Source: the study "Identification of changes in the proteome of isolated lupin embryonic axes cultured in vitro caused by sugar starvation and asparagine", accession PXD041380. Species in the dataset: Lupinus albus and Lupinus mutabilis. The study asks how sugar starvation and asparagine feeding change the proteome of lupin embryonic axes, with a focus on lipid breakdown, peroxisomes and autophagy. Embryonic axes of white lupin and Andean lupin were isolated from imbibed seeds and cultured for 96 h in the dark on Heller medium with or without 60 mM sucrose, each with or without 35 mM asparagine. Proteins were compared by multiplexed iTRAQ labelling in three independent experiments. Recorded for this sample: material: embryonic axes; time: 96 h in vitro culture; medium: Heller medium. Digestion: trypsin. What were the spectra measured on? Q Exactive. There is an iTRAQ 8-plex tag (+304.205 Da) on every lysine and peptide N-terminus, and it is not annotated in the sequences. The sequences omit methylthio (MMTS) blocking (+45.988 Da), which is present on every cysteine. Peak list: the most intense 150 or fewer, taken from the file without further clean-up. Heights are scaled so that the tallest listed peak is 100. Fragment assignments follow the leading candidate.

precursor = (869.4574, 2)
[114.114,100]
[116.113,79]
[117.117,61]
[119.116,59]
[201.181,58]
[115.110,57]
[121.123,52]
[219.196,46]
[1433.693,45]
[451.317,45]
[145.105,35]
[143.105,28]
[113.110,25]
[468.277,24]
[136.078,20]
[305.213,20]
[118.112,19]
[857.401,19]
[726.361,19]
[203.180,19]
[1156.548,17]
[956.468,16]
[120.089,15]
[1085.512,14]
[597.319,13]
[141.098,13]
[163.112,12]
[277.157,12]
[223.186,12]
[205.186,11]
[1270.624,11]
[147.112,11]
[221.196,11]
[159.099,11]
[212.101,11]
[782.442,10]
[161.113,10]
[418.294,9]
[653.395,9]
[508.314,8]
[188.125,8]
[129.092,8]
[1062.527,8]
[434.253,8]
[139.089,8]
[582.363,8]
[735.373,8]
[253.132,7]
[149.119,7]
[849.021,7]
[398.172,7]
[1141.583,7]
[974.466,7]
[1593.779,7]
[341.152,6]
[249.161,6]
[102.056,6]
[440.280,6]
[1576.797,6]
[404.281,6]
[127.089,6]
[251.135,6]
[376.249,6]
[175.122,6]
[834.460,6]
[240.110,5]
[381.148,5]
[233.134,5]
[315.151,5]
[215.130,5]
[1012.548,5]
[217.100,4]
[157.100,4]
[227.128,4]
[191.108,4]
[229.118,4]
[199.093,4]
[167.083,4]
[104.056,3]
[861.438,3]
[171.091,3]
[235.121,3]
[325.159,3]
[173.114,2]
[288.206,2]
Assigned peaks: [(102.06, "imm(E)"), (113.11, "reporter"), (114.11, "reporter"), (115.11, "reporter"), (116.11, "reporter"), (117.12, "reporter"), (118.11, "reporter"), (119.12, "reporter"), (136.08, "imm(Y)"), (305.21, "intact tag"), (440.28, "a1"), (451.32, "y1"), (468.28, "b1"), (582.36, "y2"), (597.32, "b2"), (653.40, "y3"), (726.36, "b3"), (782.44, "y4"), (857.40, "b4"), (956.47, "b5"), (1012.55, "y6"), (1085.51, "b6"), (1141.58, "y7"), (1156.55, "b7"), (1270.62, "y8")]
Candidate peptides: {"YEEMVEAMK": 0.99}
Modified residues: only the fixed ones
Monoisotopic mass: 1736.8939 Da
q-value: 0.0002
Observed mass: 1736.900 Da